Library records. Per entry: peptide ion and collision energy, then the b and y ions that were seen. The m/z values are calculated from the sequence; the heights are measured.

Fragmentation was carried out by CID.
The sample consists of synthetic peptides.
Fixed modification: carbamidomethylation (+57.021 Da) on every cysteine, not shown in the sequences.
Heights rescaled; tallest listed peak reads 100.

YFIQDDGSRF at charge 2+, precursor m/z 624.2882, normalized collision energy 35
291.138 1 y5^2+, 311.139 29 b2, 322.187 3 y2, 409.219 3 y3, 412.680 1 y7^2+
424.223 11 b3, 466.241 8 y4, 469.222 14 y8^2+, 541.749 100 b9^2+, 552.282 11 b4
581.268 11 y5, 667.309 6 b5, 696.295 25 y6, 782.336 4 b6, 824.353 35 y7
839.357 3 b7, 926.389 1 b8, 937.437 36 y8, 1082.490 6 b9, 1084.506 3 y9

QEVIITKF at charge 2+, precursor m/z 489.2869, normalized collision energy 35
166.086 19 y1, 258.108 7 b2, 294.181 11 y2, 311.202 3 y5^2+, 357.177 8 b3
360.736 5 y6^2+, 395.229 72 y3, 406.747 18 b7^2+, 425.258 36 y7^2+, 470.261 4 b4
508.313 100 y4, 583.345 5 b5, 621.397 24 y5, 684.393 9 b6, 720.465 18 y6
812.488 16 b7, 849.508 1 y7

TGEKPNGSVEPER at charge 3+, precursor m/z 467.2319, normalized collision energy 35
159.076 7 b2, 175.119 10 y1, 201.111 10 y3^2+, 257.137 1 b5^2+, 265.632 3 y4^2+
288.119 3 b3, 304.162 2 y2, 315.166 19 y5^2+, 342.669 2 b7^2+, 358.682 6 y6^2+
386.185 23 b8^2+, 387.193 3 y7^2+, 401.214 100 y3, 416.214 3 b4, 435.719 24 b9^2+
444.215 1 y8^2+, 492.741 8 y9^2+, 500.241 53 b10^2+, 513.267 1 b5, 530.257 95 y4
556.788 8 y10^2+, 613.288 5 b12^2+, 621.310 39 y11^2+, 627.310 4 b6, 629.325 32 y5
649.820 23 y12^2+, 684.331 6 b7, 716.357 1 y6, 771.363 23 b8, 773.379 2 y7
870.432 11 b9, 887.422 1 y8, 999.474 3 b10

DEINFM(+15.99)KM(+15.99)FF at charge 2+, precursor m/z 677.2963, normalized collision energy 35
245.077 18 b2, 313.155 34 y2, 358.161 7 b3, 368.164 1 y5^2+, 447.705 2 b7^2+
460.190 7 y3, 472.204 12 b4, 498.720 3 y7^2+, 521.223 75 b8^2+, 555.262 60 y8^2+
588.285 24 y4, 594.757 100 b9^2+, 619.272 30 b5, 619.783 30 y9^2+, 735.320 14 y5
766.308 97 b6, 882.389 20 y6, 894.403 16 b7, 996.432 33 y7, 1041.438 65 b8
1109.516 7 y8, 1188.506 16 b9

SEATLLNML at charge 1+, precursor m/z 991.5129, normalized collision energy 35
288.119 1 b3, 377.185 2 y3, 490.269 5 y4, 502.251 6 b5, 603.353 4 y5
615.335 14 b6, 704.401 6 y6, 729.378 16 b7, 775.438 4 y7, 860.418 100 b8
904.481 1 y8

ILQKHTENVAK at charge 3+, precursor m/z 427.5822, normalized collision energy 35
147.113 4 y1, 159.113 1 y3^2+, 216.134 1 y4^2+, 218.150 3 y2, 227.175 17 b2
242.168 3 b4^2+, 310.698 2 b5^2+, 317.218 1 y3, 331.179 8 y6^2+, 355.234 3 b3
361.221 3 b6^2+, 399.709 15 y7^2+, 431.261 5 y4, 463.756 12 y8^2+, 482.764 2 b8^2+
483.329 2 b4, 527.786 66 y9^2+, 532.298 11 b9^2+, 560.304 5 y5, 567.817 16 b10^2+
584.328 100 y10^2+, 620.388 1 b5, 661.352 8 y6, 721.436 1 b6, 798.410 9 y7
850.478 1 b7, 926.505 1 y8, 964.521 1 b8, 1063.589 1 b9

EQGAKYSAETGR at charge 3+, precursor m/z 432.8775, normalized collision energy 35
167.098 2 y3^2+, 175.119 3 y1, 231.619 22 y4^2+, 232.140 22 y2, 258.108 9 b2
267.138 15 y5^2+, 310.654 7 y6^2+, 315.130 1 b3, 333.188 39 y3, 339.166 1 b6^2+
382.682 1 b7^2+, 386.167 1 b4, 392.185 9 y7^2+, 456.233 38 y8^2+, 462.231 57 y4
482.722 3 b9^2+, 491.751 7 y9^2+, 514.262 3 b5, 520.262 100 y10^2+, 533.246 25 b10^2+
533.268 25 y5, 584.291 4 y11^2+, 620.300 7 y6, 783.363 1 y7, 835.394 1 b8
911.458 1 y8

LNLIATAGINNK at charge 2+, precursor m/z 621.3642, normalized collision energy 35
228.134 19 b2, 261.156 3 y2, 341.218 39 b3, 359.198 1 y7^2+, 375.199 25 y3
454.302 27 b4, 488.283 11 y4, 525.340 17 b5, 545.304 47 y5, 564.822 2 y11^2+
616.341 8 y6, 626.387 1 b6, 697.424 13 b7, 717.389 47 y7, 754.446 6 b8
788.426 100 y8, 867.530 21 b9, 901.510 42 y9, 981.573 4 b10, 1014.594 20 y10
1095.616 3 b11, 1128.637 1 y11